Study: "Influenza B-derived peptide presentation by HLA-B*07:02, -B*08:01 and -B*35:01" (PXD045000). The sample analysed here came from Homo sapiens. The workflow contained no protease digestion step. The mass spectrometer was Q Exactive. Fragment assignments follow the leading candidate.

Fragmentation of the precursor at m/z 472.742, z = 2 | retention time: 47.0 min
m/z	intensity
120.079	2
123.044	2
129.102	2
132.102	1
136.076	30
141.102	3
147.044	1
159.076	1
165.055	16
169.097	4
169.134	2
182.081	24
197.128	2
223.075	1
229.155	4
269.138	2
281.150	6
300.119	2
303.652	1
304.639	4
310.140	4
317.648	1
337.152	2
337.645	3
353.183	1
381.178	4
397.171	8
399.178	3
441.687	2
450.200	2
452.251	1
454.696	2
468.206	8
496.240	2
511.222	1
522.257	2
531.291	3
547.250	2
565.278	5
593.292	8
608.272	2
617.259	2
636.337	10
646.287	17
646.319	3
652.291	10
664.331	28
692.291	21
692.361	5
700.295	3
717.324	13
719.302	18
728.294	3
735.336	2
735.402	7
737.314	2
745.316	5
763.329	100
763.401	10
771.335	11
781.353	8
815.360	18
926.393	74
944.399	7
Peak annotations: y1 +Y 182.081, y2 +V 281.150, b2 +AP 169.097, b4 +PD 381.178, b5 +S 468.206, b7 +PV 664.331, b8 +V 763.401, b5-H2O 450.200, b6-H2O 547.250, b7-H2O 646.319, a2 141.102, a4 353.183, a7 636.337, a8 735.402, PDS internal 300.119, PPD internal 310.140, PPDS internal 397.171, PDSPV internal 496.240, PPDSPV internal 593.292, imm(Y) 136.076
Proposed sequence: APPDSPVVY, 99%
PTMs: none; Theoretical neutral mass: 943.4651 Da; Share of listed intensity explained: 30%; Cleavages seen: 5 of 8; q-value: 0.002